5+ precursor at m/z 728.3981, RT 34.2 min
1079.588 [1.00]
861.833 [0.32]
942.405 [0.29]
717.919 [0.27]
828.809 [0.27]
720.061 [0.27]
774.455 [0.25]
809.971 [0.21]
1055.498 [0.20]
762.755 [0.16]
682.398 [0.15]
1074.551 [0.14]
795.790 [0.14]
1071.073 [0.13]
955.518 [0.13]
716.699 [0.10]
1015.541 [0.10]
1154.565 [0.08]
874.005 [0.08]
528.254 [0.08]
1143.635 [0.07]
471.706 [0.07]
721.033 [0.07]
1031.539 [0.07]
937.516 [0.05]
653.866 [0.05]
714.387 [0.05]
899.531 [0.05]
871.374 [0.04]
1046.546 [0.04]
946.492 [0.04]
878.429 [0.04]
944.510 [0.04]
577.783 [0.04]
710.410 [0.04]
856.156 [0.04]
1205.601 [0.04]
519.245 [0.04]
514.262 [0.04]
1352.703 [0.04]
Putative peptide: SM[+15.9949]TQHNVGALVVVKPGEQQALAGIITERDYLRK (fairly high)
Mass error: +3.6 ppm
Intensity explained: 82%
Bonds covered: 13 of 32
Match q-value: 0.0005
Observed mass: 3636.954 Da
Order not shown by the fragments: S1-G8, P15-Q18, I24-K33
Fragment assignments: b9++ = 471.706, b10-H2O++ = 519.245, b10++ = 528.254, b11++ = 577.783, y10++ = 653.866, y11++ = 682.398, y12++ = 717.919, y19+++ = 720.061, y20+++ = 762.755, y13++ = 774.455, y21+++ = 795.790, y14++ = 809.971, y22+++ = 828.809, y23+++ = 861.833, b8+ = 871.374, y15++ = 874.005, y24+++ = 899.531, b9+ = 942.405, b18++ = 946.492, b10+ = 1055.498, y19-NH3++ = 1071.073, y19++ = 1079.588, y20++ = 1143.635, b11+ = 1154.565, b13+ = 1352.703

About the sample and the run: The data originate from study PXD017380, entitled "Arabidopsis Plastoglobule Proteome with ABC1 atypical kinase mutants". Sample origin: Arabidopsis thaliana. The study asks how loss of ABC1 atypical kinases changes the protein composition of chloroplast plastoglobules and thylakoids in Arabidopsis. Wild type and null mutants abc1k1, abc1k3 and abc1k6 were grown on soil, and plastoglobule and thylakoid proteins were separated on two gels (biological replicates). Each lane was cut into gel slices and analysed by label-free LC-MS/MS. Conditions of this sample: strain: Col-0; time: 2.5 weeks growth; medium: soil, 16 hour photoperiod. Digestion of the proteins employed trypsin. The measurements were made on Q Exactive.